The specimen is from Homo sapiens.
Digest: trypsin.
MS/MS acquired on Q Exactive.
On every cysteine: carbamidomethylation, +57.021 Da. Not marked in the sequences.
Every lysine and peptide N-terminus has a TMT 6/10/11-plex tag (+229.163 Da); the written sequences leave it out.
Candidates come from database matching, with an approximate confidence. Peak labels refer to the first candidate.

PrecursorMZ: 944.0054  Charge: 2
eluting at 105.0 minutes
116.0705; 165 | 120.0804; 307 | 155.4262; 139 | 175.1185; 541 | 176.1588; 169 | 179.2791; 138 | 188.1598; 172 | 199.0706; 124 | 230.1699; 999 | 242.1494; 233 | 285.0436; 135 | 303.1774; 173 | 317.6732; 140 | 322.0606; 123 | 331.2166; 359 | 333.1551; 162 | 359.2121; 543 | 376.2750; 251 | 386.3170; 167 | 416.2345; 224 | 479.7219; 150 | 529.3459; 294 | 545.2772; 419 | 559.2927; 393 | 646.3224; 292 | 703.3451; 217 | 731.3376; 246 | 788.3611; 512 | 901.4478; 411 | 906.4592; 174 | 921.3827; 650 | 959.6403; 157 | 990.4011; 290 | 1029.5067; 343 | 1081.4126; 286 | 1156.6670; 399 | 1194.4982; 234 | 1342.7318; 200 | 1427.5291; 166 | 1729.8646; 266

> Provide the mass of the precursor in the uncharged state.
Result 1885.996 Da; calc: (m/z − 1.00728) × 2.

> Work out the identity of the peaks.
230.1699 [cleaved tag], 359.2121 [b1], 175.1185 [y1], 788.3611 [b6], 545.2772 [b3], 901.4478 [b7], 1156.6670 [y11], 331.2166 [a1], 1029.5067 [b8], 529.3459 [y5], 731.3376 [b5], 242.1494 [GIA internal], 416.2345 [b2], 703.3451 [a5], 1342.7318 [y13]

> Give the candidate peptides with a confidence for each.
* EGEGEGLQSLEIGIAR - 0.99